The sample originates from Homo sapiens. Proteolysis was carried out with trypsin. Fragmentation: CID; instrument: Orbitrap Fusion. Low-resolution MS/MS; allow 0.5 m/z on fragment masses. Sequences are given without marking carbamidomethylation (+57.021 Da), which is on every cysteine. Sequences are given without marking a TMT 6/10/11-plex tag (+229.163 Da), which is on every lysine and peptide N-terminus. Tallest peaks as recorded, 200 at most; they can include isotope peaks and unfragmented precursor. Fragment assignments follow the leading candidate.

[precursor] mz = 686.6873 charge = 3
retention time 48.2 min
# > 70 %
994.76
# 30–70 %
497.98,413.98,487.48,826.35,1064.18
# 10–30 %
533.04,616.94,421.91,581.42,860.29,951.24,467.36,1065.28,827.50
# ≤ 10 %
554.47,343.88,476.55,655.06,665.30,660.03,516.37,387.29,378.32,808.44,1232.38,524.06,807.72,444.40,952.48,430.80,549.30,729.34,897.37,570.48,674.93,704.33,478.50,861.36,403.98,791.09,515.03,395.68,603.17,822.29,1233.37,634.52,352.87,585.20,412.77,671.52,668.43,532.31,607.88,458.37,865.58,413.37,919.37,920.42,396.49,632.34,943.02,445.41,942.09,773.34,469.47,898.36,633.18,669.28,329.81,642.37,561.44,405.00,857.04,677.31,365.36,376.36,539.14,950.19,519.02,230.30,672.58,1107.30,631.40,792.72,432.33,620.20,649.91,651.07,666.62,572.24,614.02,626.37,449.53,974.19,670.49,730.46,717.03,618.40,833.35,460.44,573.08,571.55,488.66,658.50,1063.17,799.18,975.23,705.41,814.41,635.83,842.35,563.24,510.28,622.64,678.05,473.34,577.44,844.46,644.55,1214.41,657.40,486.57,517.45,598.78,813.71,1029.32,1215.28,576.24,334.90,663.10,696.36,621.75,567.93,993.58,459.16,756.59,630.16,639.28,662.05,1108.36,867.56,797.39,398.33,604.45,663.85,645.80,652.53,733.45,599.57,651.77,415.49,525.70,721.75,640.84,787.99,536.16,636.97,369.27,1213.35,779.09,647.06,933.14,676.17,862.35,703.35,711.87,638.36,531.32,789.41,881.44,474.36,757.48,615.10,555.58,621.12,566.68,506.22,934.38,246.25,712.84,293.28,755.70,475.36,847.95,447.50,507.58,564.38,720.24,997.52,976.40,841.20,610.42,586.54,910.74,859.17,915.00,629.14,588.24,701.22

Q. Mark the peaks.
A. [(729.34, "y7"), (826.35, "y8"), (413.98, "y8^2"), (897.37, "y9"), (994.76, "y10"), (497.98, "y10^2"), (554.47, "y11^2"), (634.52, "y12^2"), (516.37, "b3"), (603.17, "b4"), (704.33, "b5"), (951.24, "b7"), (1064.18, "b8"), (533.04, "b8^2"), (581.42, "b9^2"), (616.94, "b10^2"), (665.30, "b11^2"), (808.44, "y8-H2O"), (585.20, "b4-H2O"), (517.45, "b3 13C"), (705.41, "b5 13C"), (730.46, "y7 13C"), (827.50, "y8 13C"), (898.36, "y9 13C"), (1065.28, "b8 13C")]

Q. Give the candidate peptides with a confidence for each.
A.
  SQASTSCLPAPPAESVAR	almost certain, 99%

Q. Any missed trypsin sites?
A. None.

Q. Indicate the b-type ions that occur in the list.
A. b3, b4, b5, b7, b8, b9, b10 and b11.

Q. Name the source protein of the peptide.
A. Amyloid beta precursor protein binding family B member 1 (APBB1, O00213), residues 666 to 683.

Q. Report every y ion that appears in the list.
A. y7, y8, y9, y10, y11 and y12.